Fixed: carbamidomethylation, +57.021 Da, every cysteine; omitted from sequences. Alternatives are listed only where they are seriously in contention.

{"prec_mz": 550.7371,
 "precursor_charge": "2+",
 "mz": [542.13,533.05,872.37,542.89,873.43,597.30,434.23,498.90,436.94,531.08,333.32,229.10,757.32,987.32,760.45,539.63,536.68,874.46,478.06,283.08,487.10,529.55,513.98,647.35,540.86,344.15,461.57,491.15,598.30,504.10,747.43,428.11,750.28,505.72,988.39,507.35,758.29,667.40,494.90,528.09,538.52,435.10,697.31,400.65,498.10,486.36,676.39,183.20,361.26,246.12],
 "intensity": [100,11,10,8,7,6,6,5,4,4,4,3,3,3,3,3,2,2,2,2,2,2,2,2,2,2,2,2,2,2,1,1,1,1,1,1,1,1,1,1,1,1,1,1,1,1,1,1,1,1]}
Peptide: IDDCYTSAR (almost certain)
Mods: only the fixed ones
Taxon: Mus musculus
Neutral mass: 1099.460 Da
Residues the ladder does not order: S7-R9
Ions assigned: 333.32 [y3]; 434.23 [y4]; 435.10 [y4 13C]; 487.10 [b4-NH3]; 542.13 [precursor-H2O 2+]; 597.30 [y5]; 598.30 [y5 13C]; 757.32 [y6]; 758.29 [y6 13C]; 872.37 [y7]; 873.43 [y7 13C]; 987.32 [y8]; 988.39 [y8 13C]

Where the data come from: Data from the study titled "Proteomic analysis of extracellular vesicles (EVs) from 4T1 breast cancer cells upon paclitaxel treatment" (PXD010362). This one is from Mus musculus. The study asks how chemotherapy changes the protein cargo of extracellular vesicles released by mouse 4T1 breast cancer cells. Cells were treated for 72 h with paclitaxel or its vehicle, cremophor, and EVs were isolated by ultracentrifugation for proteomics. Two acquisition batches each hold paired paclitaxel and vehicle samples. The sample: strain: 4T1; material: extracellular vesicles; treatment: paclitaxel; time: 72 h; medium: EV-depleted medium with 5% FBS. The instrument used was LTQ Orbitrap Elite. Fragment m/z values are accurate only to about 0.5.